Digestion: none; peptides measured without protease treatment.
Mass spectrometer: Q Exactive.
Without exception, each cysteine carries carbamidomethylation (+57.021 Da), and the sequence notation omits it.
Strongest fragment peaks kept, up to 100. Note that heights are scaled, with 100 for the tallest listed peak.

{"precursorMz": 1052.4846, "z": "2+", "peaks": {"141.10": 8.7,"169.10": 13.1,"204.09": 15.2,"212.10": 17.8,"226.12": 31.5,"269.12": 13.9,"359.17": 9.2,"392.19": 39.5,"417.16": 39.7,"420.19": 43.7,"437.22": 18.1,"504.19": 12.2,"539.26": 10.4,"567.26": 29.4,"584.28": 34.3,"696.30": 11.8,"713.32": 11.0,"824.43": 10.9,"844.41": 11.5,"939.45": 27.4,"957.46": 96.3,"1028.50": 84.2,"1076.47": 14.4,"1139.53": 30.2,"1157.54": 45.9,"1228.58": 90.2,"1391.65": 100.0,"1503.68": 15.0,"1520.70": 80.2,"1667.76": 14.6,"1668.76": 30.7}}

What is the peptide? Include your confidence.
PAGPNFEYAEAPSRLSPDDA
Reliability: 95%

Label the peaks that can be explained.
417.16 (y4) | 504.19 (y5) | 957.46 (y9) | 1028.50 (y10) | 1157.54 (y11) | 1228.58 (y12) | 1391.65 (y13) | 1520.70 (y14) | 1667.76 (y15) | 169.10 (b2) | 226.12 (b3) | 437.22 (b5) | 584.28 (b6) | 713.32 (b7) | 1076.47 (b10) | 844.41 (b16 2+) | 939.45 (y9-H2O) | 1139.53 (y11-H2O) | 420.19 (b5-NH3) | 567.26 (b6-NH3) | 696.30 (b7-NH3) | 141.10 (a2) | 212.10 (int. PN) | 269.12 (int. GPN) | 359.17 (int. PNF)

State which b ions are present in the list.
b2, b3, b5, b6, b7, b10 and b16.